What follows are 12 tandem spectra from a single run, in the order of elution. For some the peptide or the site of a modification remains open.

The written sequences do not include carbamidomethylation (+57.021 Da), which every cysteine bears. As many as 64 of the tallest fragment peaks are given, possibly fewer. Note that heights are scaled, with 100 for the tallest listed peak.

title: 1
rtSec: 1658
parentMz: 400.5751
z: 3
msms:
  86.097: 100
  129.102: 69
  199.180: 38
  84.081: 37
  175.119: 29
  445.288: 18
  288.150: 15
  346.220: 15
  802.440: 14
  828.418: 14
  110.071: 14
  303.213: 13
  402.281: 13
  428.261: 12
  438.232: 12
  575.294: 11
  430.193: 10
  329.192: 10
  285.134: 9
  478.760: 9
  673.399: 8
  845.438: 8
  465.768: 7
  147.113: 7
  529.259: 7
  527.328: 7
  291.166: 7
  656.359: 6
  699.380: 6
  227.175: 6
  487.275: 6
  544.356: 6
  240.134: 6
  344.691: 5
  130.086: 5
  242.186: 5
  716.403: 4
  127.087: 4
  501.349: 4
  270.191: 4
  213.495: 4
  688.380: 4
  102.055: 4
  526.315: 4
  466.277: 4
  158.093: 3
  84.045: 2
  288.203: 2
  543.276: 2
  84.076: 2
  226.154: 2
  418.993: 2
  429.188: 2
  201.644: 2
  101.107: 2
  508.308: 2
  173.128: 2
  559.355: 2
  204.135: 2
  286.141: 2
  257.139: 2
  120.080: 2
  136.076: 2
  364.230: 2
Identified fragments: imm(L/I) (86.097), a2+ (199.180), imm(K-NH3) (84.081), y1+ (175.119), y3+ (445.288), y2+ (346.220), y7-NH3+ (828.418), y3-NH3+ (428.261), KEGD internal (430.193), y2-NH3+ (329.192), y8-NH3++ (478.760), y4-NH3+ (527.328), b6+ (656.359), y6-NH3+ (699.380), b2+ (227.175), y8++ (487.275), y4+ (544.356), IK internal (242.186), y6+ (716.403), imm(E) (102.055), y1-NH3+ (158.093), imm(E-H2O) (84.045), imm(K) (101.107)
Call: LIKEGDVVK[Carbamyl]R
Probability: 90%
Modified residues: carbamylation on K9; Elemental formula: C52H94N16O16; Calculated monoisotopic mass: 1198.7034 Da; Intensity explained: 55%; Protein: ATPase F1/V1/A1 complex alpha/beta subunit N-terminal domain-containing protein (DPMN_112924, A0A9D4KHA9); Location: 20-29; Protein's organism: Dreissena polymorpha; Measured neutral mass: 1198.703 Da

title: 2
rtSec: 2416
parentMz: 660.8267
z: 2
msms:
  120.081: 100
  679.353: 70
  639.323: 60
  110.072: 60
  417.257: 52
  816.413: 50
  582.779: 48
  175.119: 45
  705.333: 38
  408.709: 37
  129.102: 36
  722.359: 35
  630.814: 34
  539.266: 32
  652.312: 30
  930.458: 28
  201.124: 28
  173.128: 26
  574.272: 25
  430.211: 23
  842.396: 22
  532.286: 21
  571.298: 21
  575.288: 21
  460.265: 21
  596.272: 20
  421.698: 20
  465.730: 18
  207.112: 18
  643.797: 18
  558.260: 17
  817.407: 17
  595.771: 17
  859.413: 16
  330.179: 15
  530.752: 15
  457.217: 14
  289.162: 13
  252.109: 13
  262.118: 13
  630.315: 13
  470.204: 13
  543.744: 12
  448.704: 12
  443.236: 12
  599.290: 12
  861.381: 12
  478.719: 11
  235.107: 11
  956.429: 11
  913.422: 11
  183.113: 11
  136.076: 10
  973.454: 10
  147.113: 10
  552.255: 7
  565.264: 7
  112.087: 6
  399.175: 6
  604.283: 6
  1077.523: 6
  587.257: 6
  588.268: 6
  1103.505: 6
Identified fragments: imm(F) (120.081), imm(H) (110.072), y1+ (175.119), y5-NH3+ (705.333), y5+ (722.359), prec-NH3++ (652.312), b2+ (201.124), a2+ (173.128), y6++ (430.211), y6-NH3+ (842.396), a5+ (571.298), y4+ (575.288), y3+ (460.265), y9-NH3++ iso1 (596.272), y6-NH3++ (421.698), SF-CO internal (207.112), y4-NH3+ (558.260), y9-NH3++ (595.771), y6+ (859.413), b3-H2O+ (330.179), y2+ (289.162), NH internal (252.109), FN internal (262.118), y3-NH3+ (443.236), b5+ (599.290), b7+ (861.381), y7-NH3++ (478.719), SF internal (235.107), y7-NH3+ (956.429), b2-H2O+ (183.113), y7+ (973.454), y8-NH3++ (552.255), b9-NH3++ (565.264), imm(R-NH3) (112.087), FNH internal (399.175), y9++ (604.283), y8-NH3+ (1103.505)
Call: LSFNHFDK[Carbamyl]NR
Probability: 90%
Modified residues: carbamylation on K8; Elemental formula: C58H85N19O17; Calculated monoisotopic mass: 1319.6371 Da; Intensity explained: 53%; Protein: F-actin cross-linking protein (DPMN_090261, A0A9D4KXE1); Location: 751-760; Protein's organism: Dreissena polymorpha; Measured neutral mass: 1319.639 Da

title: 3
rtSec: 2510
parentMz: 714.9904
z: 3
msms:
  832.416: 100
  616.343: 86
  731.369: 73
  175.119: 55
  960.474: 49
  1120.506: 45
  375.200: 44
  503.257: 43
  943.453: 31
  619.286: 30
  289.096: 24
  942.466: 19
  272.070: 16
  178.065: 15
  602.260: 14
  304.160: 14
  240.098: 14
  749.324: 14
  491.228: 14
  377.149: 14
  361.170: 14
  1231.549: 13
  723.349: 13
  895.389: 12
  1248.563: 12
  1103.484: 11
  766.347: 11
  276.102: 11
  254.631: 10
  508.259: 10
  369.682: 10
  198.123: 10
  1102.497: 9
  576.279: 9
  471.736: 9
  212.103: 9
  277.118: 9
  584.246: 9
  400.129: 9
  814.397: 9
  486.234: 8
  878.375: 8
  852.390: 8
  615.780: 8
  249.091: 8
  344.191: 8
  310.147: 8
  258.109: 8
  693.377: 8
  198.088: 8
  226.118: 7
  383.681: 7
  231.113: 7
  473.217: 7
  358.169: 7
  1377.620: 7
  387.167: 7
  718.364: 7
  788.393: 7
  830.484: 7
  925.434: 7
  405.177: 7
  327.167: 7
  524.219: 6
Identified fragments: y7+ (832.416), y5+ (616.343), y6+ (731.369), y1+ (175.119), y8+ (960.474), y9+ (1120.506), y3+ (375.200), y4+ (503.257), y8-NH3+ (943.453), b5+ (619.286), QC internal (289.096), y8-H2O+ (942.466), b5-NH3+ (602.260), y2+ (304.160), EQ-H2O internal (240.098), b6-NH3+ (749.324), b4+ (491.228), TM[Oxidation]Q internal (377.149), y10+ (1248.563), y9-NH3+ (1103.484), M[Oxidation]Q internal (276.102), y9-H2O+ (1102.497), y8-H2O++ (471.736), FE internal (277.118), y4-NH3+ (486.234), b7-NH3+ (878.375), y10-H2O++ (615.780), TM[Oxidation] internal (249.091), b3+ (344.191), b5++ (310.147), EQ internal (258.109), b2-NH3+ (226.118), b6++ (383.681), b4-H2O+ (473.217), y3-NH3+ (358.169), QFE-H2O internal (387.167), QFE internal (405.177), b3-NH3+ (327.167), TM[Oxidation]QF internal (524.219)
Call: [Carbamyl]-KATM[Oxidation]QFEQCQTDLQAER
Probability: 75%
Alternative assignments: K[Carbamyl]ATM[Oxidation]QFEQCQTDLQAER (prob. 10%)
Same sequence; the site is what is uncertain.
Protein: Myosin motor domain-containing protein (DPMN_026642, A0A9D4RDQ0); Location: 1654-1670; Protein's organism: Dreissena polymorpha; Measured neutral mass: 2141.949 Da

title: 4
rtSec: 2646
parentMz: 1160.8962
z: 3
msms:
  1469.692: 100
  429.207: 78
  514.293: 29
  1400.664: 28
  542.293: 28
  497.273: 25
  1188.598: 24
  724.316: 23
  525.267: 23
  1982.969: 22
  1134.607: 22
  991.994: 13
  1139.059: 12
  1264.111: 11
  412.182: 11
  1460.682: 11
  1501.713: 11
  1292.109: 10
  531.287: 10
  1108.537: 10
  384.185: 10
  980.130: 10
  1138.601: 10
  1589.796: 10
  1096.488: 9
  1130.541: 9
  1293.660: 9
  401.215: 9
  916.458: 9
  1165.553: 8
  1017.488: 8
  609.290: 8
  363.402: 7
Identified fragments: y28++ (1469.692), b4+ (429.207), y13+ (1400.664), b5+ (542.293), y11+ (1188.598), b5-NH3+ (525.267), y19+ (1982.969), y19++ (991.994), b4-NH3+ (412.182), y28-H2O++ (1460.682), y14+ (1501.713), y25++ (1292.109), y5+ (531.287), a4+ (401.215), y22++ (1165.553), PEEGPV internal (609.290)
Call: LSNNIPEEGPVDTMPAGQKTPDEEEKAAPTASR isolated at M+1
Probability: 90%
Modified residues: none; Elemental formula: C145H235N41O56S; Calculated monoisotopic mass: 3478.6522 Da; Intensity explained: 64%; Protein: Cation-transporting P-type ATPase N-terminal domain-containing protein (DPMN_121501, A0A9D4JTL6); Location: 473-505; Protein's organism: Dreissena polymorpha; Measured neutral mass: 3479.667 Da (M+1 peak)

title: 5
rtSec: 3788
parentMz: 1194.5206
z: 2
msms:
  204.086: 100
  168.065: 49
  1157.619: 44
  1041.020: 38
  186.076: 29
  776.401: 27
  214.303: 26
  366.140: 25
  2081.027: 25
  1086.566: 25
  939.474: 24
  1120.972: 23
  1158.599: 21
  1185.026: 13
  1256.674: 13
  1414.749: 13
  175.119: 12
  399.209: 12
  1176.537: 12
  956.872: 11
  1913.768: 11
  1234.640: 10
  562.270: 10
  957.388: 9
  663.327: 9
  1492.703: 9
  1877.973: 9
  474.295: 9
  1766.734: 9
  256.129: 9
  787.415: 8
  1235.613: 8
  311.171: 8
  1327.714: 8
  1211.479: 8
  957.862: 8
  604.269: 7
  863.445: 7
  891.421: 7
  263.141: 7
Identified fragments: y6+ (776.401), prec-H2O++ (1185.026), y1+ (175.119), y3+ (399.209), y4+ (562.270), y5+ (663.327), y12+ (1492.703), y14+ (1766.734), b3+ (256.129), y7+ (891.421)
Call: TPGMSFNCEETELDLTYHSR isolated at M+1
Probability: 90%
Modified residues: only the fixed ones; Elemental formula: C100H151N27O37S2; Calculated monoisotopic mass: 2386.0206 Da; Intensity explained: 16%; Protein: Glucose-6-phosphate 1-dehydrogenase (DPMN_018013, A0A9D4NGH1); Location: 418-437; Protein's organism: Dreissena polymorpha; Measured neutral mass: 2387.027 Da (M+1 peak)

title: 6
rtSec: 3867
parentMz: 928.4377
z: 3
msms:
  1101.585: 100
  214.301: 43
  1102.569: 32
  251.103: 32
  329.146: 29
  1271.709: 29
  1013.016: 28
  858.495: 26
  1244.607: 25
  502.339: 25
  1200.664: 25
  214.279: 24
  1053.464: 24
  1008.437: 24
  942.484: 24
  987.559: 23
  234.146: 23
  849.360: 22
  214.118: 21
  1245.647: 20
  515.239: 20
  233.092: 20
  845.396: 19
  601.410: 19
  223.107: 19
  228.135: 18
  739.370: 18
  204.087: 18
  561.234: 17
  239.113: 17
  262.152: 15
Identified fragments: y10+ (1101.585), b2+ (251.103), VND internal (329.146), y12+ (1271.709), y8+ (858.495), y4+ (502.339), y11+ (1200.664), y9+ (987.559), VN internal (214.118), b2-H2O+ (233.092), y5+ (601.410), a2+ (223.107), NI internal (228.135), b5-H2O+ (561.234)
Call: YSVNDVCTDAEEQAVNEAADVNIKK isolated at M+1
Probability: 85%
Modified residues: only the fixed ones; Elemental formula: C115H184N32O46S; Calculated monoisotopic mass: 2781.2763 Da; Intensity explained: 50%; Protein: Tyrosine-protein phosphatase non-receptor type 13 (DPMN_181598, A0A9D4I5G4); Location: 894-918; Protein's organism: Dreissena polymorpha; Measured neutral mass: 2782.291 Da (M+1 peak)

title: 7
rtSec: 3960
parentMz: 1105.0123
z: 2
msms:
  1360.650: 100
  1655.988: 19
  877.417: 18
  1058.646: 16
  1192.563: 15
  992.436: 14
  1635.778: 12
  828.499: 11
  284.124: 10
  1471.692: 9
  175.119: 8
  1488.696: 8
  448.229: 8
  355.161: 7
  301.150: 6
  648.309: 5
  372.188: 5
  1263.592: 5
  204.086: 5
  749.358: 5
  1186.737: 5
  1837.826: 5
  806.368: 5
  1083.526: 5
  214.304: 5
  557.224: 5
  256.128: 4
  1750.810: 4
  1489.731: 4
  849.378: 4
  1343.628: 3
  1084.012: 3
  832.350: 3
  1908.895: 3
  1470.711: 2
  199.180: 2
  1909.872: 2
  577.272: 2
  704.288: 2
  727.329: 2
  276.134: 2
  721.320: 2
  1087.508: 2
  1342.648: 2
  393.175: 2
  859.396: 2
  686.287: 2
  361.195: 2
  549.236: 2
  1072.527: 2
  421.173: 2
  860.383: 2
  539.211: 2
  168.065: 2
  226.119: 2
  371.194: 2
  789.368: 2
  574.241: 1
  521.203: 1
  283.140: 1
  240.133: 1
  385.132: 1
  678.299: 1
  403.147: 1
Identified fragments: y12+ (1360.650), y7+ (877.417), y10+ (1192.563), y8+ (992.436), y14+ (1635.778), b2-NH3+ (284.124), y13-NH3+ (1471.692), y1+ (175.119), y13+ (1488.696), y3+ (448.229), b3-NH3+ (355.161), b2+ (301.150), y5+ (648.309), b3+ (372.188), y11+ (1263.592), y6+ (749.358), y16+ (1837.826), b5-NH3+ (557.224), PAS internal (256.128), y15+ (1750.810), b7+ (849.378), y12-NH3+ (1343.628), b7-NH3+ (832.350), y17+ (1908.895), y13-H2O+ (1470.711), y4+ (577.272), b6-NH3+ (704.288), FQ internal (276.134), b6+ (721.320), y9-H2O+ (1087.508), y12-H2O+ (1342.648), y7-H2O+ (859.396), y2+ (361.195), ASDF internal (421.173), y7-NH3+ (860.383), QP internal (226.119), b5+ (574.241), b2-H2O+ (283.140), EASD internal (403.147)
Call: [Carbamyl]-KEASDFQPASIDQTAESWR
Probability: 75%
Alternative assignments: K[Carbamyl]EASDFQPASIDQTAESWR (prob. 15%)
Same sequence; the site is what is uncertain.
Protein: F-actin-capping protein subunit alpha (DPMN_121042, A0A9D4GM09); Location: 100-118; Protein's organism: Dreissena polymorpha; Measured neutral mass: 2208.010 Da

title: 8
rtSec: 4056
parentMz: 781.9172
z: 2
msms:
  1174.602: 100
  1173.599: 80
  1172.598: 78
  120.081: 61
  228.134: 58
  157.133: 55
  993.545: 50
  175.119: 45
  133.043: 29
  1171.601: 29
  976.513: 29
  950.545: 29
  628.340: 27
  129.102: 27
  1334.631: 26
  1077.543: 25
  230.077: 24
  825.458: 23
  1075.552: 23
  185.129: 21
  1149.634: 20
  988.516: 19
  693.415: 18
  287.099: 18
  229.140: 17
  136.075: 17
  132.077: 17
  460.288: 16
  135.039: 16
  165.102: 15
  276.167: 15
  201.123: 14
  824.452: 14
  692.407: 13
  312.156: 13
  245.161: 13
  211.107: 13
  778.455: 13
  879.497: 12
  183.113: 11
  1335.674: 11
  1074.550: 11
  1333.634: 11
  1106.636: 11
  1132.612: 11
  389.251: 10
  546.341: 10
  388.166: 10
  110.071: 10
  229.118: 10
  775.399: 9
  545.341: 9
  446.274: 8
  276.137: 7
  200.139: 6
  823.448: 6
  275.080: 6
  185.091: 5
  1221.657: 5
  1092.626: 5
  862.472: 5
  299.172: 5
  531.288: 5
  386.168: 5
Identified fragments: b11+ (1174.602), imm(F) (120.081), a2+ (157.133), y8+ (993.545), y1+ (175.119), y8-NH3+ (976.513), b2+ (185.129), y10+ (1149.634), NDG internal (287.099), y4+ (460.288), y2+ (276.167), y6+ (778.455), y7+ (879.497), y10-NH3+ (1132.612), y3+ (389.251), y9+ (1092.626), y7-NH3+ (862.472), b3+ (299.172), NDGV internal (386.168)
Call: AINDGVNTFK[Carbamyl]ALTR
Probability: 90%
Modified residues: carbamylation on K10; Elemental formula: C67H111N21O22; Calculated monoisotopic mass: 1561.8213 Da; Intensity explained: 37%; Protein: T-complex protein 1 subunit theta (DPMN_046421, A0A9D4I0I3); Location: 337-350; Protein's organism: Dreissena polymorpha; Measured neutral mass: 1561.820 Da

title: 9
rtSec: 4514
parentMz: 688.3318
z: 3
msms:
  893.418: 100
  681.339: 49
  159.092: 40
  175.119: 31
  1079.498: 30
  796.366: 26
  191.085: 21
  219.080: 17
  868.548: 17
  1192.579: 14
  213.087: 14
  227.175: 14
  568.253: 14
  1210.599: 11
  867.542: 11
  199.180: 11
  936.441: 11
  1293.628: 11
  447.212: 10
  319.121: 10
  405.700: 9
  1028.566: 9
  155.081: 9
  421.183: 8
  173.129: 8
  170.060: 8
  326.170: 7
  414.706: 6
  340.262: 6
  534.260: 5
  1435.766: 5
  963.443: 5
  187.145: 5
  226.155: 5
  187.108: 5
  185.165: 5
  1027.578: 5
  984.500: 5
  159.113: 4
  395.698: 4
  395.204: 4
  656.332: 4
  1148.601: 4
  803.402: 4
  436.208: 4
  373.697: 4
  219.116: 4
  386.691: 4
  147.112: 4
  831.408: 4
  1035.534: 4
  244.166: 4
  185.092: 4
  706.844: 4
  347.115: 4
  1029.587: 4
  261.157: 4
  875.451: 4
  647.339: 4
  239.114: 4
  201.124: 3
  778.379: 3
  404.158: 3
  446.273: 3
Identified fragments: y7+ (893.418), y5+ (681.339), imm(W) (159.092), y1+ (175.119), y8+ (1079.498), y6+ (796.366), a2+ (191.085), b2+ (219.080), y9+ (1192.579), PD internal (213.087), y4+ (568.253), y10+ (1293.628), y7++ (447.212), b2-CH4SO+ (155.081), y3+ (421.183), PDL internal (326.170), b9+ (984.500), b8++ (436.208), PD-CO internal (185.092), y11-H2O++ (706.844), LF internal (261.157), HT internal (239.114), y3-NH3+ (404.158)
Call: M[Oxidation]ATK[Carbamyl]AAHTLWPDLFMDR
Probability: 85%
Modified residues: oxidation on M1 and carbamylation on K4; Elemental formula: C91H139N25O26S2; Calculated monoisotopic mass: 2061.9765 Da; Intensity explained: 63%; Protein: Cystatin (DPMN_056876, A0A9D4CTD3); Location: 1-17; Protein's organism: Dreissena polymorpha; Measured neutral mass: 2061.974 Da

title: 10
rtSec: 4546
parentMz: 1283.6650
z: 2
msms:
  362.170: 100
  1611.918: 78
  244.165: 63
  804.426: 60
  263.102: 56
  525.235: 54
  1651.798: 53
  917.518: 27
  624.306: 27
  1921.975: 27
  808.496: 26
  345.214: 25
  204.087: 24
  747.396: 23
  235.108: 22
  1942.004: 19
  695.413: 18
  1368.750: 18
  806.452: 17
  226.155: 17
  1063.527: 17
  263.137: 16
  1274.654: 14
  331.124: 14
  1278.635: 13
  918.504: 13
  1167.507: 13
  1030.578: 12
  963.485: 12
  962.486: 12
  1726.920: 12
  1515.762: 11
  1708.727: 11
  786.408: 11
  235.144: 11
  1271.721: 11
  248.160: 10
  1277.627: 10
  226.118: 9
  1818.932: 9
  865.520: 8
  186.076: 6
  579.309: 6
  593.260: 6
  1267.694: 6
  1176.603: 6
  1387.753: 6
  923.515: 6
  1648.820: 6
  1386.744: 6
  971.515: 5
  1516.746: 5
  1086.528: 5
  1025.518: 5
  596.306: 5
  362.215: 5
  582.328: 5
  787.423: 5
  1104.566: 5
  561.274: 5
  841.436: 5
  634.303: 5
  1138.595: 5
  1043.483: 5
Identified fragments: b3+ (362.170), y15+ (1611.918), y2+ (244.165), y8+ (804.426), b2+ (263.102), b4+ (525.235), y9+ (917.518), b5+ (624.306), y3+ (345.214), y7+ (747.396), a2+ (235.108), y18+ (1942.004), y13-H2O+ (1368.750), y15++ (806.452), y2-H2O+ (226.155), VY internal (263.137), prec-NH3++ (1274.654), SQD internal (331.124), y10+ (1030.578), y16+ (1726.920), y8-H2O+ (786.408), VY-CO internal (235.144), y12+ (1271.721), GPA internal (226.118), b16+ (1818.932), y5+ (579.309), y13+ iso1 (1387.753), b14+ (1648.820), y13+ (1386.744), y18++ (971.515), a5+ (596.306), PKDQL internal (582.328)
Call: DFVYVSQDPKDQLLLGPAYATPK isolated at M+1
Probability: 99%
Modified residues: none; Elemental formula: C119H181N27O36; Calculated monoisotopic mass: 2564.3163 Da; Intensity explained: 68%; Measured neutral mass: 2565.315 Da (M+1 peak)

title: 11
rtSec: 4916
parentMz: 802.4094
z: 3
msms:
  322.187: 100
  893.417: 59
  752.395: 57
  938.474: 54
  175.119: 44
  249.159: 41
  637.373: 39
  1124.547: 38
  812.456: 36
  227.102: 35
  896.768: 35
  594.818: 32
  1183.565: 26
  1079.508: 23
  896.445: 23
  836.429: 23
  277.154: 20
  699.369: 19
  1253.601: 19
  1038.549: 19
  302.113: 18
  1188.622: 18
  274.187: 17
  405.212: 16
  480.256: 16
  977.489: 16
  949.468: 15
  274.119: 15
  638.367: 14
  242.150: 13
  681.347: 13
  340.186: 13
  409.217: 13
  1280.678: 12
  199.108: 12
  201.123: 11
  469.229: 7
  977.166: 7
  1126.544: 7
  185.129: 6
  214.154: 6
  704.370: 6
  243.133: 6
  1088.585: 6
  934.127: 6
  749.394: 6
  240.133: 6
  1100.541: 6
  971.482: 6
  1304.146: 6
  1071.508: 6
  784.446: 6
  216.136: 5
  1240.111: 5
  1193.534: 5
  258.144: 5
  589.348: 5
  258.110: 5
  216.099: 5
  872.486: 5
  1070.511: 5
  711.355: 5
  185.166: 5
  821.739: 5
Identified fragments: y6+ (752.395), y7+ (938.474), y1+ (175.119), y5+ (637.373), y8+ (1124.547), b8+ (812.456), b6-NH3++ (277.154), b7+ (699.369), y9+ (1253.601), b10+ (1038.549), y2+ (274.187), b7-H2O+ (681.347), EIP internal (340.186), b12+ (1280.678), EIPE internal (469.229), b2-H2O+ (240.133), b2+ (258.144), AGE internal (258.110)
Call: KELAAGEIPEIEWWDSYIVR isolated at M+1
Probability: 99%
Modified residues: none; Elemental formula: C112H166N26O33; Calculated monoisotopic mass: 2403.2111 Da; Intensity explained: 37%; Measured neutral mass: 2404.206 Da (M+1 peak)

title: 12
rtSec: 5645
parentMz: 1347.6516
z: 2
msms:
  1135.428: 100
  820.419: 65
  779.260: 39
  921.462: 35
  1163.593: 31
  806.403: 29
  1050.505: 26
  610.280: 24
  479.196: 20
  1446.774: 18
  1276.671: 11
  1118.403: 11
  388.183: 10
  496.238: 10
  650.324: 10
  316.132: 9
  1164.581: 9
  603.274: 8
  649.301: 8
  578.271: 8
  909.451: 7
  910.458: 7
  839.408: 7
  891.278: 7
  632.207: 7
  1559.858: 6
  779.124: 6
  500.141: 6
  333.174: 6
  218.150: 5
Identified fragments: b10+ (1135.428), y7+ (820.419), b7+ (779.260), y8+ (921.462), y10+ (1163.593), y9+ (1050.505), y5+ (610.280), y13+ (1446.774), y11+ (1276.671), b10-NH3+ (1118.403), y4+ (496.238), PINYD internal (603.274), b8-NH3+ (891.278), y14+ (1559.858), y3+ (333.174), y2+ (218.150)
Call: CETSGN[Ammonia-loss]FENLLVALLETPINYDAK
Probability: 40%
Alternative assignments: CETSGNFEN[Ammonia-loss]LLVALLETPINYDAK (prob. 20%)
Same sequence; the site is what is uncertain.
Measured neutral mass: 2693.289 Da

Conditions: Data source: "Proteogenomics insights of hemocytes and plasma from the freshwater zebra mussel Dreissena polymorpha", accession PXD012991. The sample analysed here came from Dreissena polymorpha. Proteogenomic study of zebra mussel hemolymph combining RNA-seq-derived protein databases with shotgun proteomics to discover immune proteins in hemocytes and plasma. Four hemolymph-derived protein samples were analysed. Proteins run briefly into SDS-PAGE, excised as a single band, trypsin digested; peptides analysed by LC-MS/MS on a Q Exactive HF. The sample was digested using trypsin.